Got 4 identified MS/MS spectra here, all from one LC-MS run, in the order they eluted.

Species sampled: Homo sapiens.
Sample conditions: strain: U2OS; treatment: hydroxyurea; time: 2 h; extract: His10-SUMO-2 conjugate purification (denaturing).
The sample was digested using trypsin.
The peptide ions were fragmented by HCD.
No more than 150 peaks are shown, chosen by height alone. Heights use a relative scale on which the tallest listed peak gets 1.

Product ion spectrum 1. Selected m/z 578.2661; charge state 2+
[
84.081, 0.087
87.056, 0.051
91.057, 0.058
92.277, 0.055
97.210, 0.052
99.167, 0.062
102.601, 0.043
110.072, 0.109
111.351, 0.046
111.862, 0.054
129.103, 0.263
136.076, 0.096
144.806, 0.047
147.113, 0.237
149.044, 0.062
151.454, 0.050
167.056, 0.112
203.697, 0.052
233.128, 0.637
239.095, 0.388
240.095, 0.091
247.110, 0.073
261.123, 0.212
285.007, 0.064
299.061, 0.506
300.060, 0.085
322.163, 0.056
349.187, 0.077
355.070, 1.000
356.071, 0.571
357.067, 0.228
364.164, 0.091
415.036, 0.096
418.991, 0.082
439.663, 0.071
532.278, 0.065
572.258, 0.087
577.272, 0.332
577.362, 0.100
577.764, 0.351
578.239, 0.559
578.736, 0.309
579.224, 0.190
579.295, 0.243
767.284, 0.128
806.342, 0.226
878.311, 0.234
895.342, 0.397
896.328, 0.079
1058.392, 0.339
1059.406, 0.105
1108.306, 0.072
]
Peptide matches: {"PYKC[Carbamidomethyl]DKC[Carbamidomethyl]GK": "90%"}
Mass error: -3.1 ppm
Assignments: 233.128 = a2; 129.103 = y1-H2O; 147.113 = y1; 261.123 = b2; 136.076 = imm Y; 364.164 = y3; 84.081 = imm K-NH3

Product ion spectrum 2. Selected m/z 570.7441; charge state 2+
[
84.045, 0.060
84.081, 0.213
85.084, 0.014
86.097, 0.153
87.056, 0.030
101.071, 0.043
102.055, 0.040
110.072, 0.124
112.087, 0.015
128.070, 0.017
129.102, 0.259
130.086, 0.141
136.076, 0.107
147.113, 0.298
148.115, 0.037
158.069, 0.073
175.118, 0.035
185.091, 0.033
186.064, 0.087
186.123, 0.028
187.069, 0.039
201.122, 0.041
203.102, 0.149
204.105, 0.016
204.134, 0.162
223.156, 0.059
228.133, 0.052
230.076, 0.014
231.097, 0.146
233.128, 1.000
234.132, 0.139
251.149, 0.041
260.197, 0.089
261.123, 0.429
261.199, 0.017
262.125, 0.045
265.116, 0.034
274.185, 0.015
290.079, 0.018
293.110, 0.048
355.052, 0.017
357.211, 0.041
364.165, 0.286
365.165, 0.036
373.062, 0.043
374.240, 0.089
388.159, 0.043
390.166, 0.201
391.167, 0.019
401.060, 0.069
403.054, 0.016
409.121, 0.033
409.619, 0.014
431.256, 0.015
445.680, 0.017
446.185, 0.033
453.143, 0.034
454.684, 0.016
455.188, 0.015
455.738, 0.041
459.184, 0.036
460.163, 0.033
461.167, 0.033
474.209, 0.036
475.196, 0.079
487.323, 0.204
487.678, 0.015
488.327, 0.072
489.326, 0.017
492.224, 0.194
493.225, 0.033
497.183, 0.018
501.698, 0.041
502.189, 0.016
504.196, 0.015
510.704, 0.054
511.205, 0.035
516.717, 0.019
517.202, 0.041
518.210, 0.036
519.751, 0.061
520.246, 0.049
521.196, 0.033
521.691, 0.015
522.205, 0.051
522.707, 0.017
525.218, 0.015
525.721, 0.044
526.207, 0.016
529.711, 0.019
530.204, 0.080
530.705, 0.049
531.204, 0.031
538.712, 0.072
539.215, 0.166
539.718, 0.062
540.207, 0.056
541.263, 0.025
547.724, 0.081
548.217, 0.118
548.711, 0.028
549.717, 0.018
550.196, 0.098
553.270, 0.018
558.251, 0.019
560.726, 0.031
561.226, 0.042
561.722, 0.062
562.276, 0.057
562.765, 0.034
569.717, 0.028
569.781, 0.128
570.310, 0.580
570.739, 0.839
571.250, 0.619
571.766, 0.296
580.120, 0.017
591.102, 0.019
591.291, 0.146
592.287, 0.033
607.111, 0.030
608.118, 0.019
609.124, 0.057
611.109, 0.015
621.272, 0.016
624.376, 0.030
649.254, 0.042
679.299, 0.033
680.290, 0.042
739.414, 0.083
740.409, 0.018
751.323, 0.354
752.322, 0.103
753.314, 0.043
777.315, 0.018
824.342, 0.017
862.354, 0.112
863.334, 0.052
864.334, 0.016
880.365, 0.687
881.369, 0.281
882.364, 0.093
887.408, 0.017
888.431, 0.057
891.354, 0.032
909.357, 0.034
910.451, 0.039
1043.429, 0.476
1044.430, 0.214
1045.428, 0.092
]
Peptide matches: {"PYEC[Carbamidomethyl]VQC[Carbamidomethyl]GK": "99%"}
Mass error: -0.3 ppm
Assignments: 233.128 = a2; 880.365 = y7; 1043.429 = y8; 261.123 = b2; 751.323 = y6; 147.113 = y1; 364.165 = y3; 881.369 = y7 M+1; 129.102 = y1-H2O; 1044.430 = y8 M+1; 84.081 = imm K-NH3; 390.166 = b3; 492.224 = y4; 204.134 = y2; 591.291 = y5; 130.086 = y1-NH3; 234.132 = a2 M+1; 862.354 = y7-H2O; 136.076 = imm Y; 752.322 = y6 M+1; 550.196 = b4; 882.364 = y7 M+2; 1045.428 = y8 M+2; 475.196 = y4-NH3; 84.045 = imm E-H2O; 863.334 = y7-NH3; 228.133 = int(VQ); 522.205 = a4; 262.125 = b2 M+1; 101.071 = imm Q; 102.055 = imm E; 148.115 = y1 M+1; 474.209 = y4-H2O; 365.165 = y3 M+1; 453.143 = int(YEC[Carbamidomethyl]); 493.225 = y4 M+1; 186.123 = y2-H2O; 391.167 = b3 M+1; 290.079 = int(EC[Carbamidomethyl]); 864.334 = y7-NH3 M+1; 85.084 = imm K-NH3 M+1

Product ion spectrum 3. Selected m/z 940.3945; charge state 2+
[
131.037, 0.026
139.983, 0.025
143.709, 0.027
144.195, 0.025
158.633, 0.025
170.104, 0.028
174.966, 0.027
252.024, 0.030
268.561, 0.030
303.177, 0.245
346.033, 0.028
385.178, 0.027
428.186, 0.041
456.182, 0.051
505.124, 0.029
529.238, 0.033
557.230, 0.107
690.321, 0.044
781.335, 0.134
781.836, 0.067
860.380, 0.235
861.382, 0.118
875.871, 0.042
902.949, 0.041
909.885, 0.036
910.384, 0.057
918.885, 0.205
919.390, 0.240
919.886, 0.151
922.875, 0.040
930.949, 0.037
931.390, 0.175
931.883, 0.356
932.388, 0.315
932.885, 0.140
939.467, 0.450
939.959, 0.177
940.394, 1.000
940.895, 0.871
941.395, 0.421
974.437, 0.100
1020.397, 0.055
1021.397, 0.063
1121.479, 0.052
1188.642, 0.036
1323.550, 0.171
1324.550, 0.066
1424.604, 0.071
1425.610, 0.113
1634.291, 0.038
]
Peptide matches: {"[Carbamyl]-STSHTSDFNPNSGSDQR": "90%"}
Mass error: +0.8 ppm | From protein: Ataxin-2 (ATXN2, Q99700)
Assignments: 940.394 = parent²⁺; 940.895 = parent²⁺ M+1; 941.395 = parent²⁺ M+2; 931.883 = parent-NH3²⁺; 932.388 = parent-NH3²⁺ M+1; 303.177 = y2; 860.380 = y8; 931.390 = parent-H2O²⁺; 1323.550 = y12; 932.885 = parent-NH3²⁺ M+2; 781.335 = y14²⁺; 861.382 = y8 M+1; 1425.610 = y13 M+1; 557.230 = b5; 974.437 = y9; 1424.604 = y13; 781.836 = y14²⁺ M+1; 1324.550 = y12 M+1; 1021.397 = b9 M+1; 1020.397 = b9; 1121.479 = y10; 456.182 = b4; 428.186 = a4; 529.238 = a5

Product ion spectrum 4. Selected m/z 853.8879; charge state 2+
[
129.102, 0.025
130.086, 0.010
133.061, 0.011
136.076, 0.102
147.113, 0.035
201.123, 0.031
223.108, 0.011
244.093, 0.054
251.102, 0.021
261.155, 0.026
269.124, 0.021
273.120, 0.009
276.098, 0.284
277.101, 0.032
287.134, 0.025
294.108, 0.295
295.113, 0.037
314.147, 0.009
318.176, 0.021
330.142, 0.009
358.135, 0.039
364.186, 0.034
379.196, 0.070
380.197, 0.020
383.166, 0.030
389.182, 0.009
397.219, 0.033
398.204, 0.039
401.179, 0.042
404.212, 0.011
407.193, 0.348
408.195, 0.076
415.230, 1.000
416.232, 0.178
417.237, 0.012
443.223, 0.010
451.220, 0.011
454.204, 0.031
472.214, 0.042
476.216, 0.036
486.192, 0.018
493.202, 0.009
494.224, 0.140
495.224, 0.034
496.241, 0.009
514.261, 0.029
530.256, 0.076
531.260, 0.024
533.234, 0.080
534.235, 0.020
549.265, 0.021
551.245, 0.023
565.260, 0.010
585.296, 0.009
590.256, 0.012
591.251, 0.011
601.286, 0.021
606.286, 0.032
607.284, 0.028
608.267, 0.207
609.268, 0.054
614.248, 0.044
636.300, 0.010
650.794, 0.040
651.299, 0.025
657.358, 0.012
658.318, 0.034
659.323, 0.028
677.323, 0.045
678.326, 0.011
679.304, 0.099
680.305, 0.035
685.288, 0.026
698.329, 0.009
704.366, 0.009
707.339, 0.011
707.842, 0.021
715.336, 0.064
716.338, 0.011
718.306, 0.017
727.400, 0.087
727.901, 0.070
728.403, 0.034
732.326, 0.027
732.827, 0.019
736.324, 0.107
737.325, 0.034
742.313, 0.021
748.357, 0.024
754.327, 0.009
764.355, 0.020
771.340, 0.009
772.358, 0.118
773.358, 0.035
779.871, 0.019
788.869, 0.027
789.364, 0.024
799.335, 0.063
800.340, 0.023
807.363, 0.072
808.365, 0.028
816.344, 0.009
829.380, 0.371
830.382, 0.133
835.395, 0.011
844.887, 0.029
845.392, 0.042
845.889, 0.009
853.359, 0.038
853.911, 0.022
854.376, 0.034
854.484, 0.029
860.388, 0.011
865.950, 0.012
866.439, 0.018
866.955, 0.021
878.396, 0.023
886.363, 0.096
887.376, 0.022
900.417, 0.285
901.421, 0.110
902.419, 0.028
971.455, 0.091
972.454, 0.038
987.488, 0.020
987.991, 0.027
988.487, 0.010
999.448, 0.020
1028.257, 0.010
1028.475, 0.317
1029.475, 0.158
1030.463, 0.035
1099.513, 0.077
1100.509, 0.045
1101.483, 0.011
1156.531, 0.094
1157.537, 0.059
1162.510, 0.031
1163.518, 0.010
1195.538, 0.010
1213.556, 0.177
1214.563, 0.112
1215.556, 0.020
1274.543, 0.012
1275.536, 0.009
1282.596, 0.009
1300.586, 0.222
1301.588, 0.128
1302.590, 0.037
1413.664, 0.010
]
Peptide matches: {"[Carbamyl]-SYLSGGAGAAGGGGADPGNK": "99%"}
Mass error: -2.5 ppm | From protein: Transcriptional repressor protein YY1 (YY1, P25490)
Assignments: 415.230 = y4; 829.380 = y10; 407.193 = b3; 1028.475 = y13; 294.108 = b2; 900.417 = y11; 276.098 = b2-H2O; 1300.586 = y17; 608.267 = b6; 416.232 = y4 M+1; 1213.556 = y16; 1029.475 = y13 M+1; 494.224 = b4; 830.382 = y10 M+1; 1301.588 = y17 M+1; 772.358 = y9; 1214.563 = y16 M+1; 901.421 = y11 M+1; 736.324 = b8; 136.076 = imm Y; 679.304 = b7; 1156.531 = y15; 971.455 = y12; 533.234 = b5-H2O; 1099.513 = y14; 530.256 = y5; 408.195 = b3 M+1; 807.363 = b9; 379.196 = a3; 715.336 = y8; 1157.537 = y15 M+1; 609.268 = b6 M+1; 244.093 = int(GAD); 1100.509 = y14 M+1; 845.392 = parent-H2O²⁺ M+1; 650.794 = y17²⁺; 398.204 = y4-NH3; 972.454 = y12 M+1; 1302.590 = y17 M+2; 295.113 = b2 M+1; 476.216 = b4-H2O; 773.358 = y9 M+1; 680.305 = b7 M+1; 147.113 = y1; 658.318 = y7; 495.224 = b4 M+1; 364.186 = int(YLS); 737.325 = b8 M+1; 397.219 = y4-H2O; 277.101 = b2-H2O M+1; 201.123 = int(LS); 844.887 = parent-H2O²⁺; 808.365 = b9 M+1; 659.323 = y7 M+1; 902.419 = y11 M+2; 788.869 = y19²⁺; 261.155 = y2; 651.299 = y17²⁺ M+1; 129.102 = y1-H2O; 789.364 = y19²⁺ M+1; 531.260 = y5 M+1; 551.245 = b5; 878.396 = b10; 269.124 = int(PGN); 318.176 = y3; 380.197 = a3 M+1; 534.235 = b5-H2O M+1; 1215.556 = y16 M+2; 779.871 = y19-H2O²⁺; 590.256 = b6-H2O; 417.237 = y4 M+2; 1274.543 = b16-H2O; 860.388 = b10-H2O; 707.339 = y18²⁺; 716.338 = y8 M+1; 1413.664 = y18; 130.086 = y1-NH3; 1195.538 = y16-H2O; 698.329 = y18-H2O²⁺; 1275.536 = b16-H2O M+1; 273.120 = int(SGGA); 845.889 = parent-H2O²⁺ M+2; 389.182 = b3-H2O